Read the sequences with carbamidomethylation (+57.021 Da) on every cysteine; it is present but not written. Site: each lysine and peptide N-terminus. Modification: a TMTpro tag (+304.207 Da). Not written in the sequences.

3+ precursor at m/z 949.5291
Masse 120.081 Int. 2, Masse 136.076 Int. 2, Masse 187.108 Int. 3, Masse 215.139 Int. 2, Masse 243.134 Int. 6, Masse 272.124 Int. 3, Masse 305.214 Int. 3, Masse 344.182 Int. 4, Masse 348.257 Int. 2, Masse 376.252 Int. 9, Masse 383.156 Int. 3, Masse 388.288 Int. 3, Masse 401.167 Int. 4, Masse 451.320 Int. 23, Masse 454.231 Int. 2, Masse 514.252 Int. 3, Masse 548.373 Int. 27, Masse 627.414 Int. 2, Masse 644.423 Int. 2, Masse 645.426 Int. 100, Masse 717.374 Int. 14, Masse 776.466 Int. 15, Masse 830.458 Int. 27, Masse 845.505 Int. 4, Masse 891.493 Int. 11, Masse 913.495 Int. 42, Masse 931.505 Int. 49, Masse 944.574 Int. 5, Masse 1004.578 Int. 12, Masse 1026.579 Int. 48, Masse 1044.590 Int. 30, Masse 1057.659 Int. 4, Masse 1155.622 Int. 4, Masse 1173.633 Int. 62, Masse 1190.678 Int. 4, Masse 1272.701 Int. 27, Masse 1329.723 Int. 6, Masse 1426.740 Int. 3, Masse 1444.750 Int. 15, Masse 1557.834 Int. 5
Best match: APDELTLEVGDIVSVIDMPPK
Assignment confidence: 99%
Other possibilities: none found
Mods: only the fixed ones
Formula: C115[13C]14H214N24[15N]4O40S
Theoretical neutral mass: 2845.5644 Da
Intensity explained: 95%
From protein: Rho GTPase activating protein 32 (Arhgap32, A0ABK0LN08)
Taxon: Rattus norvegicus
Residues whose order the peaks leave open: P2-E4, S14-V15
Identified fragments: [(187.108, "int(VS)"), (215.139, "int(LT)"), (243.134, "int(EL)"), (272.124, "int(VGD)"), (305.214, "cleaved tag"), (344.182, "int(ELT)"), (348.257, "a1"), (376.252, "b1"), (401.167, "int(EVGD)"), (451.320, "y1"), (548.373, "y2"), (627.414, "y3-H2O"), (645.426, "y3"), (717.374, "b4"), (776.466, "y4"), (830.458, "b5"), (891.493, "y5"), (913.495, "b6-H2O"), (931.505, "b6"), (1004.578, "y6"), (1026.579, "b7-H2O"), (1044.590, "b7"), (1155.622, "b8-H2O"), (1173.633, "b8"), (1190.678, "y8"), (1272.701, "b9"), (1329.723, "b10"), (1426.740, "b11-H2O"), (1444.750, "b11"), (1557.834, "b12")]

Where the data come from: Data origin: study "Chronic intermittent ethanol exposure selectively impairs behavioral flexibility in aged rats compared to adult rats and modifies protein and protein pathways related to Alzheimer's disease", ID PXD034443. The material is from Rattus norvegicus. Recorded for this sample: material: hippocampus; time: young adult (8 weeks old at start); tmt mix: ethanol gavage and water gavage rats; fraction: 23. The digestion used trypsin. Run on Q Exactive HF.